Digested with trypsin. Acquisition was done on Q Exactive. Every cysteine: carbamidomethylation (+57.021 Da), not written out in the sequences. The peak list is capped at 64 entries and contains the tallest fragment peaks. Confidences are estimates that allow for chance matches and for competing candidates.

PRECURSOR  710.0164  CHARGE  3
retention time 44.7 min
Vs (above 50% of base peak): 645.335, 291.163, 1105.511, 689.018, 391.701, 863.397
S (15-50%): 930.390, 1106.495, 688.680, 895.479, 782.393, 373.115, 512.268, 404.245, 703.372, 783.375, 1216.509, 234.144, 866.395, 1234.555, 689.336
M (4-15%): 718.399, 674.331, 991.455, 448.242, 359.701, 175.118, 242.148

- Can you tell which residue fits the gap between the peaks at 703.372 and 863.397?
  The peaks are 160.025 apart, matching cysteine (C) with carbamidomethylation with residue mass 160.031.

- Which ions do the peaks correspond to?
  234.144 -> y2; 291.163 -> y3; 404.245 -> y4; 703.372 -> y7; 863.397 -> y8; 991.455 -> y9; 1105.511 -> y11; 645.335 -> b5; 782.393 -> b6; 391.701 -> b6^2+; 895.479 -> b7; 448.242 -> b7^2+; 512.268 -> b8^2+; 783.375 -> y15-NH3^2+; 718.399 -> b6-CH4SO; 688.680 -> prec-CH4SO^3+; 242.148 -> internal IQ; 689.018 -> prec-CH4SO^3+ 13C

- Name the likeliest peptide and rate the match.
  - M(ox)REIVHIQGGQCGNQIGSK, 0.99